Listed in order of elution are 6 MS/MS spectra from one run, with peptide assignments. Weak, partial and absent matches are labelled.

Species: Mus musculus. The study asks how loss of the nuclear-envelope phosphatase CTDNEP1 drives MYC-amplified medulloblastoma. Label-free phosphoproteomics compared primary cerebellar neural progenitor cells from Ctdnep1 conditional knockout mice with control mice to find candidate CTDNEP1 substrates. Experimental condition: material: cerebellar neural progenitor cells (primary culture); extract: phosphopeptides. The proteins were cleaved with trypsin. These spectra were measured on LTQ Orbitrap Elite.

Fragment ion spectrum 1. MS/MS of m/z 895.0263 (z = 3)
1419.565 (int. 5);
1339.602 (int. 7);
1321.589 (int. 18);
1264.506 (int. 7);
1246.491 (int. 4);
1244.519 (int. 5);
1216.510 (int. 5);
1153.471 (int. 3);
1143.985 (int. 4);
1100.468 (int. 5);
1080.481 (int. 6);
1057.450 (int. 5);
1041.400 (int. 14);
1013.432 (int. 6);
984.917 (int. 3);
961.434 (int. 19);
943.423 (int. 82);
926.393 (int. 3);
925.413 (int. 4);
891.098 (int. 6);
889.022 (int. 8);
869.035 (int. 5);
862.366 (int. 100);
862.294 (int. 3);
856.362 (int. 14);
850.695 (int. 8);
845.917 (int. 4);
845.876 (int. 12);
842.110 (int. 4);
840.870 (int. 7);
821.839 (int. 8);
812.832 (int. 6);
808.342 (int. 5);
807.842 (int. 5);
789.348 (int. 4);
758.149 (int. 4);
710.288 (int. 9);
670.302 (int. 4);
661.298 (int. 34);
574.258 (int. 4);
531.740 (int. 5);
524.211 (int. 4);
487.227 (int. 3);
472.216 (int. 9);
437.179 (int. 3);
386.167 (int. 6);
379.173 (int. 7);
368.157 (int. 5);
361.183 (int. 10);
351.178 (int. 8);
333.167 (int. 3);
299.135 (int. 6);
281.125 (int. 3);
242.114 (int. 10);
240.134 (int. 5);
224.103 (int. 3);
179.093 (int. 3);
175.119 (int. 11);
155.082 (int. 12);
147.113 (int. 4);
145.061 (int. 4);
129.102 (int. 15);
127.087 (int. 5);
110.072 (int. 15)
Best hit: PGSGSSSGSSNSGSQPGSHPGSQSGS[Phospho]GER
How sure: favoured, 70%
Lower-ranked matches: PGSGSSSGSSNSGSQPGSHPGSQS[Phospho]GSGER - outside chance, 25%
Positional isomers that this scan does not fully resolve.
Assigned peaks, taking the likeliest candidate:
1419.565 (int. 5) y14;
1339.602 (int. 7) ?;
1321.589 (int. 18) y14-H3PO4;
1264.506 (int. 7) b15;
1246.491 (int. 4) b15-H2O;
1244.519 (int. 5) y28-H3PO4^2;
1216.510 (int. 5) ?;
1153.471 (int. 3) ?;
1143.985 (int. 4) y25-H3PO4^2;
1100.468 (int. 5) y24-H3PO4^2;
1080.481 (int. 6) y11-H3PO4;
1057.450 (int. 5) ?;
1041.400 (int. 14) y10;
1013.432 (int. 6) y22-H3PO4^2;
984.917 (int. 3) y21-H3PO4^2;
961.434 (int. 19) ?;
943.423 (int. 82) y10-H3PO4;
926.393 (int. 3) ?;
925.413 (int. 4) ?;
891.098 (int. 6) ?;
889.022 (int. 8) precursor-H2O^3;
869.035 (int. 5) ?;
862.366 (int. 100) precursor-H3PO4^3;
862.294 (int. 3) ?;
856.362 (int. 14) ?;
850.695 (int. 8) ?;
845.917 (int. 4) ?;
845.876 (int. 12) ?;
842.110 (int. 4) ?;
840.870 (int. 7) y18-H3PO4^2;
821.839 (int. 8) b19^2;
812.832 (int. 6) b19-H2O^2;
808.342 (int. 5) ?;
807.842 (int. 5) ?;
789.348 (int. 4) y8-H3PO4;
758.149 (int. 4) ?;
710.288 (int. 9) y14^2;
670.302 (int. 4) ?;
661.298 (int. 34) y14-H3PO4^2;
574.258 (int. 4) y6-H3PO4;
531.740 (int. 5) ?;
524.211 (int. 4) ?;
487.227 (int. 3) y5-H3PO4;
472.216 (int. 9) y10-H3PO4^2;
437.179 (int. 3) ?;
386.167 (int. 6) b5;
379.173 (int. 7) internal PGSH;
368.157 (int. 5) b5-H2O;
361.183 (int. 10) y3;
351.178 (int. 8) ?;
333.167 (int. 3) ?;
299.135 (int. 6) b4;
281.125 (int. 3) b4-H2O;
242.114 (int. 10) b3;
240.134 (int. 5) ?;
224.103 (int. 3) b3-H2O;
179.093 (int. 3) ?;
175.119 (int. 11) y1;
155.082 (int. 12) b2;
147.113 (int. 4) ?;
145.061 (int. 4) internal GS;
129.102 (int. 15) ?;
127.087 (int. 5) a2;
110.072 (int. 15) imm(H)

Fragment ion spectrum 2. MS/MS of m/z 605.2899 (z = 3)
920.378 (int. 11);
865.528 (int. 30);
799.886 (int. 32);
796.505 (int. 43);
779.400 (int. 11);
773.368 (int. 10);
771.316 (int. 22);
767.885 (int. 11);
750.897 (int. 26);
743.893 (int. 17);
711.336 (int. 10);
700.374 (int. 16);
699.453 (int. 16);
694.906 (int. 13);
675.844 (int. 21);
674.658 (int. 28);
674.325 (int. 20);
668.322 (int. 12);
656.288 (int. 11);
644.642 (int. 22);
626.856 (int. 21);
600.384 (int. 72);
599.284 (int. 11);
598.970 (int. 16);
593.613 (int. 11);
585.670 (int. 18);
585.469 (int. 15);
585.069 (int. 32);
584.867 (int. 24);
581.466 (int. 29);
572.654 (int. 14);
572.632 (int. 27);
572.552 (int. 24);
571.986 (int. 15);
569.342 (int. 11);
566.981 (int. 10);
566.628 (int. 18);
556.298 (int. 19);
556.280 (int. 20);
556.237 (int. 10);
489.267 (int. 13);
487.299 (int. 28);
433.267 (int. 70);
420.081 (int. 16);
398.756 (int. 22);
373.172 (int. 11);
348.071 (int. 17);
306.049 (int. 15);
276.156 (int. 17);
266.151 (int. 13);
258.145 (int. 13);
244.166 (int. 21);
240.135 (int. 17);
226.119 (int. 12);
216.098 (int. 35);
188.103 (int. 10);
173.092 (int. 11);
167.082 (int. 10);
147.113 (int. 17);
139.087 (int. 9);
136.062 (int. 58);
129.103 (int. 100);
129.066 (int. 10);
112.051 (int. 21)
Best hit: TNTM[Oxidation]N[Deamidated]GS[Phospho]KSPVISRPK
How sure: probable, 85%
Lower-ranked matches: none
Error: +2.1 ppm; Explained intensity: 48%; Bond coverage: 8 of 15; Protein match: Protein enabled homolog (Enah, Q03173); Residues: 732-747; Order taken from the database: T1-N2, T3-M4, N5-S9, S13-R14
Assigned peaks:
920.378 (int. 11) b9-H3PO4;
865.528 (int. 30) y8-H2O;
799.886 (int. 32) y14^2;
796.505 (int. 43) y7;
779.400 (int. 11) ?;
773.368 (int. 10) ?;
771.316 (int. 22) ?;
767.885 (int. 11) y14-CH4SO^2;
750.897 (int. 26) y14-H3PO4^2;
743.893 (int. 17) ?;
711.336 (int. 10) ?;
700.374 (int. 16) y13-H3PO4^2;
699.453 (int. 16) y6;
694.906 (int. 13) ?;
675.844 (int. 21) y12^2;
674.658 (int. 28) ?;
674.325 (int. 20) ?;
668.322 (int. 12) ?;
656.288 (int. 11) ?;
644.642 (int. 22) ?;
626.856 (int. 21) y12-H3PO4^2;
600.384 (int. 72) y5;
599.284 (int. 11) precursor-H2O^3;
598.970 (int. 16) ?;
593.613 (int. 11) ?;
585.670 (int. 18) ?;
585.469 (int. 15) ?;
585.069 (int. 32) ?;
584.867 (int. 24) ?;
581.466 (int. 29) ?;
572.654 (int. 14) ?;
572.632 (int. 27) precursor-H3PO4^3;
572.552 (int. 24) ?;
571.986 (int. 15) ?;
569.342 (int. 11) y11-H3PO4^2;
566.981 (int. 10) ?;
566.628 (int. 18) ?;
556.298 (int. 19) ?;
556.280 (int. 20) ?;
556.237 (int. 10) ?;
489.267 (int. 13) ?;
487.299 (int. 28) y4;
433.267 (int. 70) y8-H2O^2;
420.081 (int. 16) ?;
398.756 (int. 22) y7^2;
373.172 (int. 11) ?;
348.071 (int. 17) ?;
306.049 (int. 15) ?;
276.156 (int. 17) ?;
266.151 (int. 13) ?;
258.145 (int. 13) ?;
244.166 (int. 21) y2;
240.135 (int. 17) ?;
226.119 (int. 12) ?;
216.098 (int. 35) b2;
188.103 (int. 10) a2;
173.092 (int. 11) ?;
167.082 (int. 10) ?;
147.113 (int. 17) y1;
139.087 (int. 9) ?;
136.062 (int. 58) ?;
129.103 (int. 100) y1-H2O;
129.066 (int. 10) ?;
112.051 (int. 21) ?

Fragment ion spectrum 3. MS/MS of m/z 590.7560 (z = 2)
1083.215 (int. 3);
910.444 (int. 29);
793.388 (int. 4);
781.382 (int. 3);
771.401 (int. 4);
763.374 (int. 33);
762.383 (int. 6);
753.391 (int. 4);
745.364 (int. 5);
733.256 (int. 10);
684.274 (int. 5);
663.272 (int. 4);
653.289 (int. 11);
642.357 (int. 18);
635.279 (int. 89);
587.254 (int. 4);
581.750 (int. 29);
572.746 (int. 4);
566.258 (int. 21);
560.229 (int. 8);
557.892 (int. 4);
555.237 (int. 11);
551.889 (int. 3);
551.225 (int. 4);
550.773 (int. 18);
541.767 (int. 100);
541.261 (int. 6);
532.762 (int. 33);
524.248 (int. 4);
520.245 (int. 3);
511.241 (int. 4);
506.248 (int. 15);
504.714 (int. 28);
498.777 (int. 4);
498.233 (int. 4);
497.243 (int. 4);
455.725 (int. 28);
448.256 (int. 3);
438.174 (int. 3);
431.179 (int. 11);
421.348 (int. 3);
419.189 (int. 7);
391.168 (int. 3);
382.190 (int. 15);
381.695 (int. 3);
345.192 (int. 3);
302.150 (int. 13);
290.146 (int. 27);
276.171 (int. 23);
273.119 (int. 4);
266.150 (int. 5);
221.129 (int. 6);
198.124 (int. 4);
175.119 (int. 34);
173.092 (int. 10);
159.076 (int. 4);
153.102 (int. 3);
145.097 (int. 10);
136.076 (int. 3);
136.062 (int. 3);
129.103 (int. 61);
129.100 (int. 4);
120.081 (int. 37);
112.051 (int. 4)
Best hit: ATFKS[Phospho]FEDR
How sure: secure, 99%
Lower-ranked matches: none
Error: +1.1 ppm; Explained intensity: 67%; Bond coverage: 8 of 8; Protein match: Tumor protein D54 (Tpd52l2, Q9CYZ2); Residues: 176-184; Order taken from the database: none
Assigned peaks:
1083.215 (int. 3) ?;
910.444 (int. 29) y7-H3PO4;
793.388 (int. 4) b7-H3PO4;
781.382 (int. 3) ?;
771.401 (int. 4) ?;
763.374 (int. 33) y6-H3PO4;
762.383 (int. 6) ?;
753.391 (int. 4) ?;
745.364 (int. 5) ?;
733.256 (int. 10) y5;
684.274 (int. 5) ?;
663.272 (int. 4) ?;
653.289 (int. 11) ?;
642.357 (int. 18) ?;
635.279 (int. 89) y5-H3PO4;
587.254 (int. 4) ?;
581.750 (int. 29) precursor-H2O^2;
572.746 (int. 4) ?;
566.258 (int. 21) y4;
560.229 (int. 8) ?;
557.892 (int. 4) ?;
555.237 (int. 11) y8^2;
551.889 (int. 3) ?;
551.225 (int. 4) ?;
550.773 (int. 18) ?;
541.767 (int. 100) precursor-H3PO4^2;
541.261 (int. 6) ?;
532.762 (int. 33) ?;
524.248 (int. 4) ?;
520.245 (int. 3) ?;
511.241 (int. 4) ?;
506.248 (int. 15) y8-H3PO4^2;
504.714 (int. 28) y7^2;
498.777 (int. 4) ?;
498.233 (int. 4) ?;
497.243 (int. 4) ?;
455.725 (int. 28) y7-H3PO4^2;
448.256 (int. 3) b4;
438.174 (int. 3) ?;
431.179 (int. 11) y6^2;
421.348 (int. 3) ?;
419.189 (int. 7) y3;
391.168 (int. 3) ?;
382.190 (int. 15) y6-H3PO4^2;
381.695 (int. 3) ?;
345.192 (int. 3) ?;
302.150 (int. 13) b3-H2O;
290.146 (int. 27) y2;
276.171 (int. 23) internal FK;
273.119 (int. 4) y2-NH3;
266.150 (int. 5) ?;
221.129 (int. 6) ?;
198.124 (int. 4) ?;
175.119 (int. 34) y1;
173.092 (int. 10) b2;
159.076 (int. 4) ?;
153.102 (int. 3) ?;
145.097 (int. 10) a2;
136.076 (int. 3) ?;
136.062 (int. 3) ?;
129.103 (int. 61) ?;
129.100 (int. 4) ?;
120.081 (int. 37) imm(F);
112.051 (int. 4) ?

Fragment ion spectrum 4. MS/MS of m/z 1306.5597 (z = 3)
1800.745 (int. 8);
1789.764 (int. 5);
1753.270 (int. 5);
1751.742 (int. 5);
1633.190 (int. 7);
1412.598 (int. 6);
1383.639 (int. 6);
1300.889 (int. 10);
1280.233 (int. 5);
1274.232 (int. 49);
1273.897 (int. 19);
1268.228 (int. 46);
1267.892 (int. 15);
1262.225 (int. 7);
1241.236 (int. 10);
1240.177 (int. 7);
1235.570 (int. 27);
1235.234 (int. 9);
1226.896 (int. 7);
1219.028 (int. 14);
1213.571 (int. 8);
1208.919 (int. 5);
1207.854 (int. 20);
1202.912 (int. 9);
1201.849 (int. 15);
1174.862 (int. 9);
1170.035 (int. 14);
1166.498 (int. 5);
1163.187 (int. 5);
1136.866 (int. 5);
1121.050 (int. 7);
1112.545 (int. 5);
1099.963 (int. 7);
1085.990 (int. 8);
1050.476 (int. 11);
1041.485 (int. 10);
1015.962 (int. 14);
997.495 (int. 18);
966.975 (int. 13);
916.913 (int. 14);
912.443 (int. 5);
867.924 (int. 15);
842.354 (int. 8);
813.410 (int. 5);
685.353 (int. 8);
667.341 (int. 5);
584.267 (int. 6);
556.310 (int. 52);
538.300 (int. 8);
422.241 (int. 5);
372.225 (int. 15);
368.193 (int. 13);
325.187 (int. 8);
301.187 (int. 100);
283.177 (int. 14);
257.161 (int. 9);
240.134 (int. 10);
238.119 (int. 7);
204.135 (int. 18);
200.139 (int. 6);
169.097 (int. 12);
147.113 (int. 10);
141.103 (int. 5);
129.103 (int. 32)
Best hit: AKPAAQSEEETATS[Phospho]PAAS[Phospho]PTPQSAERS[Phospho]PSQEPSAPGK
How sure: favoured, 75%
Lower-ranked matches: AKPAAQSEEETATS[Phospho]PAAS[Phospho]PTPQS[Phospho]AERSPSQEPSAPGK - outside chance, 10%
Positional isomers that this scan does not fully resolve.
Protein match: Eukaryotic translation initiation factor 3 subunit B (Eif3b, Q8JZQ9); Residues: 62-98
Assigned peaks, taking the likeliest candidate:
1800.745 (int. 8) ?;
1789.764 (int. 5) b18-H3PO4;
1753.270 (int. 5) ?;
1751.742 (int. 5) ?;
1633.190 (int. 7) ?;
1412.598 (int. 6) ?;
1383.639 (int. 6) b14-H3PO4;
1300.889 (int. 10) precursor-NH3^3;
1280.233 (int. 5) ?;
1274.232 (int. 49) precursor-H3PO4^3 13C;
1273.897 (int. 19) precursor-H3PO4^3;
1268.228 (int. 46) ?;
1267.892 (int. 15) ?;
1262.225 (int. 7) ?;
1241.236 (int. 10) ?;
1240.177 (int. 7) y35^3;
1235.570 (int. 27) ?;
1235.234 (int. 9) ?;
1226.896 (int. 7) ?;
1219.028 (int. 14) y23^2;
1213.571 (int. 8) b12;
1208.919 (int. 5) ?;
1207.854 (int. 20) ?;
1202.912 (int. 9) ?;
1201.849 (int. 15) ?;
1174.862 (int. 9) ?;
1170.035 (int. 14) y23-H3PO4^2;
1166.498 (int. 5) ?;
1163.187 (int. 5) ?;
1136.866 (int. 5) ?;
1121.050 (int. 7) ?;
1112.545 (int. 5) ?;
1099.963 (int. 7) ?;
1085.990 (int. 8) y21-H3PO4^2;
1050.476 (int. 11) y20-H3PO4^2;
1041.485 (int. 10) b10;
1015.962 (int. 14) y19^2;
997.495 (int. 18) y10;
966.975 (int. 13) y19-H3PO4^2;
916.913 (int. 14) y17^2;
912.443 (int. 5) b9;
867.924 (int. 15) y17-H3PO4^2;
842.354 (int. 8) ?;
813.410 (int. 5) y8;
685.353 (int. 8) y7;
667.341 (int. 5) y7-H2O;
584.267 (int. 6) internal PAAQSE;
556.310 (int. 52) y6;
538.300 (int. 8) y6-H2O;
422.241 (int. 5) b5-NH3;
372.225 (int. 15) y4;
368.193 (int. 13) internal PAAQ;
325.187 (int. 8) ?;
301.187 (int. 100) y3;
283.177 (int. 14) y3-H2O;
257.161 (int. 9) ?;
240.134 (int. 10) internal PAA;
238.119 (int. 7) ?;
204.135 (int. 18) y2;
200.139 (int. 6) b2;
169.097 (int. 12) internal PA;
147.113 (int. 10) y1;
141.103 (int. 5) internal PA-CO;
129.103 (int. 32) y1-H2O

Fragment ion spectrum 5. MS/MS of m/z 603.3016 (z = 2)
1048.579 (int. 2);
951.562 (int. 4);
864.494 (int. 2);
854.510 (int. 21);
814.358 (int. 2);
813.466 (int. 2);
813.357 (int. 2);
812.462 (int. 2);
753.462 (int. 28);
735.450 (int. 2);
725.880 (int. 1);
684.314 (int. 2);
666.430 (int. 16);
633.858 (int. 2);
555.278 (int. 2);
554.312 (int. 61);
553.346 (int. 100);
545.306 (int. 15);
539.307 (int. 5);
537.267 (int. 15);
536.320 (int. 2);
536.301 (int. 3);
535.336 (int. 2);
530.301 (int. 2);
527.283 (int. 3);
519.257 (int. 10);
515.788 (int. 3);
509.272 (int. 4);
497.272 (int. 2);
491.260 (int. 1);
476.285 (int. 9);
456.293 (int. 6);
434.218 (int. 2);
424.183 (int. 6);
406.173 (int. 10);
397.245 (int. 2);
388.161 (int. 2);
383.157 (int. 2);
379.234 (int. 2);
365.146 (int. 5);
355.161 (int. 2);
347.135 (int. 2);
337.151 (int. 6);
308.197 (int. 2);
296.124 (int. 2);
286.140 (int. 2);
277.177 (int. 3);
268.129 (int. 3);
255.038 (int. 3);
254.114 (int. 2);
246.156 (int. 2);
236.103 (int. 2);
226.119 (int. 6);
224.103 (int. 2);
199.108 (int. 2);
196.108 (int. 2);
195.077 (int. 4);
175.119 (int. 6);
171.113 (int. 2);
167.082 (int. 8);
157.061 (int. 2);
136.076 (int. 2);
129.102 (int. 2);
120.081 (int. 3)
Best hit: SS[Phospho]PTSLPPLAR
How sure: favoured, 75%
Lower-ranked matches: S[Phospho]SPTSLPPLAR - outside chance, 20%
Positional isomers that this scan does not fully resolve.
Protein match: Eukaryotic translation initiation factor 4 gamma 3 (Eif4g3, Q80XI3); Residues: 266-276
Assigned peaks, taking the likeliest candidate:
1048.579 (int. 2) ?;
951.562 (int. 4) y9;
864.494 (int. 2) ?;
854.510 (int. 21) y8;
814.358 (int. 2) ?;
813.466 (int. 2) ?;
813.357 (int. 2) ?;
812.462 (int. 2) ?;
753.462 (int. 28) y7;
735.450 (int. 2) y7-H2O;
725.880 (int. 1) ?;
684.314 (int. 2) ?;
666.430 (int. 16) y6;
633.858 (int. 2) ?;
555.278 (int. 2) b6-H3PO4;
554.312 (int. 61) precursor-H3PO4^2;
553.346 (int. 100) y5;
545.306 (int. 15) ?;
539.307 (int. 5) ?;
537.267 (int. 15) ?;
536.320 (int. 2) y5-NH3;
536.301 (int. 3) ?;
535.336 (int. 2) ?;
530.301 (int. 2) ?;
527.283 (int. 3) ?;
519.257 (int. 10) ?;
515.788 (int. 3) ?;
509.272 (int. 4) ?;
497.272 (int. 2) ?;
491.260 (int. 1) ?;
476.285 (int. 9) y9^2;
456.293 (int. 6) y4;
434.218 (int. 2) ?;
424.183 (int. 6) ?;
406.173 (int. 10) ?;
397.245 (int. 2) ?;
388.161 (int. 2) ?;
383.157 (int. 2) ?;
379.234 (int. 2) internal PPLA;
365.146 (int. 5) ?;
355.161 (int. 2) b4-H3PO4;
347.135 (int. 2) ?;
337.151 (int. 6) ?;
308.197 (int. 2) internal LPP;
296.124 (int. 2) ?;
286.140 (int. 2) internal PTS;
277.177 (int. 3) y5^2;
268.129 (int. 3) internal PTS-H2O;
255.038 (int. 3) b2;
254.114 (int. 2) b3-H3PO4;
246.156 (int. 2) y2;
236.103 (int. 2) ?;
226.119 (int. 6) ?;
224.103 (int. 2) ?;
199.108 (int. 2) internal PT;
196.108 (int. 2) ?;
195.077 (int. 4) ?;
175.119 (int. 6) y1;
171.113 (int. 2) internal PT-CO;
167.082 (int. 8) ?;
157.061 (int. 2) b2-H3PO4;
136.076 (int. 2) ?;
129.102 (int. 2) ?;
120.081 (int. 3) ?

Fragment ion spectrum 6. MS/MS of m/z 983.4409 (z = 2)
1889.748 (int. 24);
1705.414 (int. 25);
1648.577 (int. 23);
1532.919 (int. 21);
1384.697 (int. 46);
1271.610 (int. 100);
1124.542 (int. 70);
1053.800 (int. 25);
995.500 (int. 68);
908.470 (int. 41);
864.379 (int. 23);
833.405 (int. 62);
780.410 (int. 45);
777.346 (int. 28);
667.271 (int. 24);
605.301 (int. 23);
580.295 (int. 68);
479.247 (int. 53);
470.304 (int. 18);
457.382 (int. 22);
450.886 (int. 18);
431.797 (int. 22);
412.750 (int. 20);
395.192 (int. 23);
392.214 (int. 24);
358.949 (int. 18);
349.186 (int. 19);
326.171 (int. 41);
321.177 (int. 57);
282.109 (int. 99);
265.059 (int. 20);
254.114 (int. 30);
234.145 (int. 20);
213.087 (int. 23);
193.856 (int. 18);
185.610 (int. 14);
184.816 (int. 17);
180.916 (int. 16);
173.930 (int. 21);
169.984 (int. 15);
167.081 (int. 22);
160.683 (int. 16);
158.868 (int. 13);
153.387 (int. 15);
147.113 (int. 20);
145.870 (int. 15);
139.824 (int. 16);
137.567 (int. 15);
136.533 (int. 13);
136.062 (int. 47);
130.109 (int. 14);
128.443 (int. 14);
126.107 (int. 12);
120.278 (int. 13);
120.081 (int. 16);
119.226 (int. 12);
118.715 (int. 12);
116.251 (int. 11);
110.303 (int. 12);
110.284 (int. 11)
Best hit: TTS[Phospho]PDLFESQSLTSASSK
How sure: probable, 95%
Lower-ranked matches: none
Error: +2.9 ppm; Explained intensity: 46%; Bond coverage: 12 of 17; Protein match: Epsin-2 (Epn2, Q8CHU3); Residues: 441-458; Order taken from the database: T1-D5, S11-L12
Assigned peaks:
1889.748 (int. 24) ?;
1705.414 (int. 25) ?;
1648.577 (int. 23) ?;
1532.919 (int. 21) ?;
1384.697 (int. 46) y13;
1271.610 (int. 100) y12;
1124.542 (int. 70) y11;
1053.800 (int. 25) ?;
995.500 (int. 68) y10;
908.470 (int. 41) y9;
864.379 (int. 23) ?;
833.405 (int. 62) y16-H3PO4^2;
780.410 (int. 45) y8;
777.346 (int. 28) ?;
667.271 (int. 24) ?;
605.301 (int. 23) ?;
580.295 (int. 68) y6;
479.247 (int. 53) y5;
470.304 (int. 18) ?;
457.382 (int. 22) ?;
450.886 (int. 18) ?;
431.797 (int. 22) ?;
412.750 (int. 20) ?;
395.192 (int. 23) ?;
392.214 (int. 24) y4;
358.949 (int. 18) ?;
349.186 (int. 19) ?;
326.171 (int. 41) internal PDL;
321.177 (int. 57) y3;
282.109 (int. 99) ?;
265.059 (int. 20) internal S[Phospho]P;
254.114 (int. 30) ?;
234.145 (int. 20) y2;
213.087 (int. 23) internal PD;
193.856 (int. 18) ?;
185.610 (int. 14) ?;
184.816 (int. 17) ?;
180.916 (int. 16) ?;
173.930 (int. 21) ?;
169.984 (int. 15) ?;
167.081 (int. 22) ?;
160.683 (int. 16) ?;
158.868 (int. 13) ?;
153.387 (int. 15) ?;
147.113 (int. 20) y1;
145.870 (int. 15) ?;
139.824 (int. 16) ?;
137.567 (int. 15) ?;
136.533 (int. 13) ?;
136.062 (int. 47) ?;
130.109 (int. 14) ?;
128.443 (int. 14) ?;
126.107 (int. 12) ?;
120.278 (int. 13) ?;
120.081 (int. 16) imm(F);
119.226 (int. 12) ?;
118.715 (int. 12) ?;
116.251 (int. 11) ?;
110.303 (int. 12) ?;
110.284 (int. 11) ?